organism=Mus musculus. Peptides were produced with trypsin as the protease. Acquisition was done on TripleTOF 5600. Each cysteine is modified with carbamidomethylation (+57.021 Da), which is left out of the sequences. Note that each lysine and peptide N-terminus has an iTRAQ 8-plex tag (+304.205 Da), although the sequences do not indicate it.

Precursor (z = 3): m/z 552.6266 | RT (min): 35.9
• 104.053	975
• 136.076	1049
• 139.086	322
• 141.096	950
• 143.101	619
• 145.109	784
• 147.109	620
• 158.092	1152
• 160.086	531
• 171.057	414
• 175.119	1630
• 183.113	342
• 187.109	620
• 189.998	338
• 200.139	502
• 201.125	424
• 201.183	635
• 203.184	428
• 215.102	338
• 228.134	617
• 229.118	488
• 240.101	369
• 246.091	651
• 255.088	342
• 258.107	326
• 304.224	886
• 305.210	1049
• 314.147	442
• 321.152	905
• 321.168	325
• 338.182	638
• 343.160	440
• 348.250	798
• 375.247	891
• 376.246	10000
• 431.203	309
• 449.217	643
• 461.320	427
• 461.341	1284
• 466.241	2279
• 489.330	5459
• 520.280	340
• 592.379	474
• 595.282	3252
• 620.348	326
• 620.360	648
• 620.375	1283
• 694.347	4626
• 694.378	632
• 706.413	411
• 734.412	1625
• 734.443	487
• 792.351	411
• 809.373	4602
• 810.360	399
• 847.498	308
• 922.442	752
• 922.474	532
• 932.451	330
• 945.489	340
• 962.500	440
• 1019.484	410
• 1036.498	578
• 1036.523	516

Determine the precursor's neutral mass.
1654.858 Da, the result of (m/z minus 1.00728) times 3.

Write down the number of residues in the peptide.
Length: 11 residues.

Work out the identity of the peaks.
y1 +R = 175.119, y2 +Y = 338.182, y3 +Q = 466.241, y4 +E = 595.282, y5 +V = 694.347, y6 +D = 809.373, y7 +L = 922.474, y8 +N = 1036.498, b1 +A = 376.246, b2 +I = 489.330, b3 +M = 620.375, b4 +N = 734.412, b5 +L = 847.498, y1-NH3 = 158.092, y2-NH3 = 321.152, y3-NH3 = 449.217, y6-NH3 = 792.351, y8-NH3 = 1019.484, b6-NH3 = 945.489, a1 = 348.250, a2 = 461.341, a3 = 592.379, int(DV-CO) = 187.109, int(NL-CO) = 200.139, int(DV) = 215.102, int(NL) = 228.134, int(LD) = 229.118, int(MN) = 246.091, int(EQ) = 258.107, int(NLD) = 343.160, immonium M = 104.053, immonium Y = 136.076, cleaved tag = 305.210

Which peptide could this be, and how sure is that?
AIMNLDVEQYR [0.99]

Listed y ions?
y1, y2, y3, y4, y5, y6, y7 and y8.

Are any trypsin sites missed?
No site was missed.

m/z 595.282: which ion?
That peak, m/z 595.282, is y4: the last 4 residues (EQYR), charge 1+.

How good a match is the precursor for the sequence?
Using the theoretical m/z of 552.6291, one obtains an error of -4.6 ppm.